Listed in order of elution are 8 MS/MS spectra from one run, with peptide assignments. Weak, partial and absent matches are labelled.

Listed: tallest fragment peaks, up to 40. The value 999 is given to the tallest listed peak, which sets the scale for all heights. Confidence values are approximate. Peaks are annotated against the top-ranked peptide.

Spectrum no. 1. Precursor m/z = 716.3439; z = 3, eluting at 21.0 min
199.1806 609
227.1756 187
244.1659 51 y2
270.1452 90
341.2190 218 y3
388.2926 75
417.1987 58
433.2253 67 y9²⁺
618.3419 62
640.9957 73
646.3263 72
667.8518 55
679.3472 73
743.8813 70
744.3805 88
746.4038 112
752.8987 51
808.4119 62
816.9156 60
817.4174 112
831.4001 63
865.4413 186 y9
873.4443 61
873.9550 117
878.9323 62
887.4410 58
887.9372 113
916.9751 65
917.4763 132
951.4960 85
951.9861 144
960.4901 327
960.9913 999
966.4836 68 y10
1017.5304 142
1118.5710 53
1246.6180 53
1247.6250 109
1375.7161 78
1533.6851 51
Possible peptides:
* IPAKTT[+79.9663]PS[+79.9663]PKTPPGSGEPPK [0.40]
* IPAKT[+79.9663]TPS[+79.9663]PKTPPGSGEPPK [0.20]
* IPAKT[+79.9663]T[+79.9663]PSPKTPPGSGEPPK [0.15]
* anything else [0.25]

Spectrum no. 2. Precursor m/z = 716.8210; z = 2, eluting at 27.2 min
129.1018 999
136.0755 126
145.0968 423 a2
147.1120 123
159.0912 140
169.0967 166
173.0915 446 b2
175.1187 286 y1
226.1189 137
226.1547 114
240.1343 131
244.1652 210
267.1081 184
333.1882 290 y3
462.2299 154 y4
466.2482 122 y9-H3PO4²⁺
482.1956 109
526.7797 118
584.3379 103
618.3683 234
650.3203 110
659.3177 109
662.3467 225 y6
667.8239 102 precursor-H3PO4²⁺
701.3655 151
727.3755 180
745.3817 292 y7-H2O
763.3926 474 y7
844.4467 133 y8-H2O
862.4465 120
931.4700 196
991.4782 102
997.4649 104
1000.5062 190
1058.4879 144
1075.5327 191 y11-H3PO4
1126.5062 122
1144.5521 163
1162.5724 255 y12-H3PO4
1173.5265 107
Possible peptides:
* TASGSS[+79.9663]VTSLEGTR [0.75]
* TASGS[+79.9663]SVTSLEGTR [0.15]
* TASGSSVT[+79.9663]SLEGTR [0.05]
From protein: Protein NDRG1 (Ndrg1, Q62433)

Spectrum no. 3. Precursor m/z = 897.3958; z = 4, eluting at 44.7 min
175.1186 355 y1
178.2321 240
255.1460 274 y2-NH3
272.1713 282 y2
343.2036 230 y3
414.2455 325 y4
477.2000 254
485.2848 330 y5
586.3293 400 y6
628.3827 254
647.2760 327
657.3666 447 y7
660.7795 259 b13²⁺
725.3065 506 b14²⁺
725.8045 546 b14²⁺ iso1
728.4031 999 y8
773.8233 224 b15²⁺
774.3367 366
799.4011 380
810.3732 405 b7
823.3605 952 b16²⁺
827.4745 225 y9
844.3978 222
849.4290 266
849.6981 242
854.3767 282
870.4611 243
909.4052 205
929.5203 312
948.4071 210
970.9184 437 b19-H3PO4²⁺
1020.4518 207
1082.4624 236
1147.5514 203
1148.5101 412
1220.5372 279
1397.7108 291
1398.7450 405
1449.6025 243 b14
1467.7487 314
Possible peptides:
* SRPPEQDGSGGDHEPVPS[+79.9663]EPGS[+79.9663]PTTTVAATAAAPR [0.45]
* SRPPEQDGSGGDHEPVPS[+79.9663]EPGSPTT[+79.9663]TVAATAAAPR [0.10]
* SRPPEQDGSGGDHEPVPS[+79.9663]EPGSPT[+79.9663]TTVAATAAAPR [0.10]
* SRPPEQDGSGGDHEPVPS[+79.9663]EPGSPTTT[+79.9663]VAATAAAPR [0.10]
* anything else [0.25]

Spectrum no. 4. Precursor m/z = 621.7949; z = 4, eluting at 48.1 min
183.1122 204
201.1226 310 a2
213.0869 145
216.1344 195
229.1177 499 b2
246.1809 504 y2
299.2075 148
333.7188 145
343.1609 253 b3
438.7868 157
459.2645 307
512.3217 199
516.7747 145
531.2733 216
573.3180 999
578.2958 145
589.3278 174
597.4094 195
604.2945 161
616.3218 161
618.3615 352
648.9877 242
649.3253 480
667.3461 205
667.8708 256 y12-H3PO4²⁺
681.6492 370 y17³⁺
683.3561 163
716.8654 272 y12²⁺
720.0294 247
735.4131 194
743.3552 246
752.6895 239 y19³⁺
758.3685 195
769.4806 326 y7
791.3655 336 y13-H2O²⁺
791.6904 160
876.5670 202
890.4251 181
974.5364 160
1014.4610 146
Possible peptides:
* LDNVGETRS[+79.9663]PQDRS[+79.9663]PILAEVK [0.75]
* LDNVGET[+79.9663]RSPQDRS[+79.9663]PILAEVK [0.15]
From protein: Voltage-gated delayed rectifier potassium channel KCNH1 (Kcnh1, Q60603)

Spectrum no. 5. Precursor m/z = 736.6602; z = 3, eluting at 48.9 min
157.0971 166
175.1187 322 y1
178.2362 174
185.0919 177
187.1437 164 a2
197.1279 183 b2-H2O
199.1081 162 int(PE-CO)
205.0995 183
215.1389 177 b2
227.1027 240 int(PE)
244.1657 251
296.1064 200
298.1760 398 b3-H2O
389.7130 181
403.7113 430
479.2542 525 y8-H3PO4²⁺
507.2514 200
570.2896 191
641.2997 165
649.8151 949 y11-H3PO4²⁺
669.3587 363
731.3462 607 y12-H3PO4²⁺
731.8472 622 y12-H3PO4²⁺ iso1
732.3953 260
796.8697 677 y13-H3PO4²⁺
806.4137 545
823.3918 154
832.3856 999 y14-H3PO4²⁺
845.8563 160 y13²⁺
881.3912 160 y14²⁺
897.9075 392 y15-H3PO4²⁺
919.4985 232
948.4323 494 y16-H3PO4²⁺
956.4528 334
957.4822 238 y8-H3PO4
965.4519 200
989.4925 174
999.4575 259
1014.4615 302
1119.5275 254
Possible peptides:
* LTTMAMYPEDHYRGSLS[+79.9663]R [0.45]
* LTTMAMYPEDHYRGS[+79.9663]LSR [0.45]

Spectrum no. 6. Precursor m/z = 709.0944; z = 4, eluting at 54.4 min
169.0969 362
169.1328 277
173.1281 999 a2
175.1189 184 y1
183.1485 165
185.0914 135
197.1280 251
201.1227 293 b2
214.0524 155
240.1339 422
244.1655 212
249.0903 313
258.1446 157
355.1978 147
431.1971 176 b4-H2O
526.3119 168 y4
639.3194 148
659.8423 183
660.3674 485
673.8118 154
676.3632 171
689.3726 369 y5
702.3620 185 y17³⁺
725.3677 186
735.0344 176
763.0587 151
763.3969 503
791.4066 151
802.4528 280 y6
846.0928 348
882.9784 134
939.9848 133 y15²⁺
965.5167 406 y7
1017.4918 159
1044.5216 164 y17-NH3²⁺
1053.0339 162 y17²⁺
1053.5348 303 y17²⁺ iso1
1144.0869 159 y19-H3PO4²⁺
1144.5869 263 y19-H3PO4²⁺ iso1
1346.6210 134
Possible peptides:
* TVTM[+15.9949]IS[+79.9663]PEDEQKGEKVYLYTHLR [0.85]
* anything else [0.15]
PTMs: oxidation on M4 and phosphorylation on S6

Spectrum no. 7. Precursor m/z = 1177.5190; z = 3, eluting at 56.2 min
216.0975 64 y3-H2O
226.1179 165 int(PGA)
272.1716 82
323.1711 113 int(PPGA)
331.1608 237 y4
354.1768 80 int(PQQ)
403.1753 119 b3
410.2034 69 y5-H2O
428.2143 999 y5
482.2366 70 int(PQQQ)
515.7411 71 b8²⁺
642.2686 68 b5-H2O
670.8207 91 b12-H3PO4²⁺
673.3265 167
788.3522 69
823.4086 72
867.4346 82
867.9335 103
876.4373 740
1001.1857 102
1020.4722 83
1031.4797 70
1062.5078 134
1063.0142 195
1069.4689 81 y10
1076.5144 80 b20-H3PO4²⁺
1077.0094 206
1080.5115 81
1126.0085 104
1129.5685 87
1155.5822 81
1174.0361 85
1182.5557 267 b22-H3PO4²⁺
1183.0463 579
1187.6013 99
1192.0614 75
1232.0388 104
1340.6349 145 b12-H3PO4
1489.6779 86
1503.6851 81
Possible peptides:
* RMDEQRVDLAGS[+79.9663]PEQEASGLPDPQQQC[+57.0215]PPGAS [0.85]
* anything else [0.15]
PTMs: phosphorylation on S12 and carbamidomethylation on C27 | From protein: G-protein-signaling modulator 1 (Gpsm1, Q6IR34)

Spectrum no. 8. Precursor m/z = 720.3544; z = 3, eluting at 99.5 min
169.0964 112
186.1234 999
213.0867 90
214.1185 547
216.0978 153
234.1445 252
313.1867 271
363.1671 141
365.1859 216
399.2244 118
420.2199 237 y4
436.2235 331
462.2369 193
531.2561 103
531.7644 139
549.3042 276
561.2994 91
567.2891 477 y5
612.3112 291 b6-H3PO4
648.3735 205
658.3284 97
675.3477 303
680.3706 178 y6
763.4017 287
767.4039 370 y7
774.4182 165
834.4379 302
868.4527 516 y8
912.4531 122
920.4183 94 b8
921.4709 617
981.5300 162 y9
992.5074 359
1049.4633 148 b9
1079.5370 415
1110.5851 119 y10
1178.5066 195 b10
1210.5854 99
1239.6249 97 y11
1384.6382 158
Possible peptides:
* SRTPTS[+79.9663]PLEELTSLFTSGR [0.45]
* SRT[+79.9663]PTSPLEELTSLFTSGR [0.30]
* S[+79.9663]RTPTSPLEELTSLFTSGR [0.15]
* SRTPT[+79.9663]SPLEELTSLFTSGR [0.10]
From protein: Neuronal tyrosine-phosphorylated phosphoinositide-3-kinase adapter 2 (Nyap2, Q8BM65)
Probably co-isolated: NVVSQFVSSMSASADVLAMSK, charge 3, m/z 720.02; its peaks: 214.1185 = b2; 234.1445 = y2; 313.1867 = b3; 365.1859 = y3; 436.2235 = y4; 549.3042 = y5; 648.3735 = y6; 675.3477 = b6; 763.4017 = y7; 774.4182 = b7; 834.4379 = y8; 921.4709 = y9; 992.5074 = y10; 1079.5370 = y11; 1210.5854 = y12; 1384.6382 = y14

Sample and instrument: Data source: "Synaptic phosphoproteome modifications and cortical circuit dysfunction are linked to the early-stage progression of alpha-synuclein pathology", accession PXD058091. The sample material stems from Mus musculus. The peptides come from proteins digested with trypsin. Acquired on Orbitrap Fusion Lumos with HCD.